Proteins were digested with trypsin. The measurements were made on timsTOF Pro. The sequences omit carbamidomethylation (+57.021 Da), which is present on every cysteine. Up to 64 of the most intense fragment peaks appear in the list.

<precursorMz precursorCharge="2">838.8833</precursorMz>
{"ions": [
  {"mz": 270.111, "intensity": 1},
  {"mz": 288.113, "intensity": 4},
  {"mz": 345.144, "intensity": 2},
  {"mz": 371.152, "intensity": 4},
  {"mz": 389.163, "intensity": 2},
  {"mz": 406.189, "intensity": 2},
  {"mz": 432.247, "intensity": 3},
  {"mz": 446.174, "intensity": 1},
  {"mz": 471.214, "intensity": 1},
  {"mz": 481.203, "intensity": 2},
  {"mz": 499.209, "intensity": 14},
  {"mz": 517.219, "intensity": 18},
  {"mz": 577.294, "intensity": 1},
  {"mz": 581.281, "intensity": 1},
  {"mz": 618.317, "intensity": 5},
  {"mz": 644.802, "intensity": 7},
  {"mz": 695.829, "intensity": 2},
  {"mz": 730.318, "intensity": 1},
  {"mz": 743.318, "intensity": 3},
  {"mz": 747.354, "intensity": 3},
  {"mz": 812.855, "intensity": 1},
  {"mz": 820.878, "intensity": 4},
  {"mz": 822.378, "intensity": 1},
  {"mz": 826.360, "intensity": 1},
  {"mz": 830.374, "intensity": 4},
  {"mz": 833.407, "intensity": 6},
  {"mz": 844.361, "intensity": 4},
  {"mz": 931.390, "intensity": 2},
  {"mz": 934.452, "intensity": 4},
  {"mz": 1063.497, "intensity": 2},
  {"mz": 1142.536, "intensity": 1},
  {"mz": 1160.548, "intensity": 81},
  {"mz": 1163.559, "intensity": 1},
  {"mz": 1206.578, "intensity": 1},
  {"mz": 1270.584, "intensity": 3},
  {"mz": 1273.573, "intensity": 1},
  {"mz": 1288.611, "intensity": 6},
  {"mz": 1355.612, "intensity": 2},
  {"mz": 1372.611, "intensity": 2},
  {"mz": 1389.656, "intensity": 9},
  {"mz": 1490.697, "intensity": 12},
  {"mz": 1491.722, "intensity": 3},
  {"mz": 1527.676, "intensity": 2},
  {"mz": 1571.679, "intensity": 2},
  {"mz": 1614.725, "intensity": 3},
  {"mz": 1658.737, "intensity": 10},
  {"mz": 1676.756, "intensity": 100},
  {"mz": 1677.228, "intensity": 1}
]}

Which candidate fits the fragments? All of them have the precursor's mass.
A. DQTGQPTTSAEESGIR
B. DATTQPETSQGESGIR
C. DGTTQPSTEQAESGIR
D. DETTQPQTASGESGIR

DATTQPETSQGESGIR, choice B.

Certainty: 99%
Fragment matches: 270.111: b3-H2O, 288.113: b3, 371.152: b4-H2O, 389.163: b4, 432.247: y4, 499.209: b5-H2O, 517.219: b5, 618.317: y6, 644.802: y12^2+, 743.318: b7, 826.360: b8-H2O, 830.374: p-NH3^2+, 833.407: y8, 844.361: b8, 931.390: b9, 934.452: y9, 1063.497: y10, 1142.536: y11-H2O, 1160.548: y11, 1270.584: y12-H2O, 1288.611: y12, 1372.611: y13-NH3, 1389.656: y13, 1490.697: y14, 1676.756: p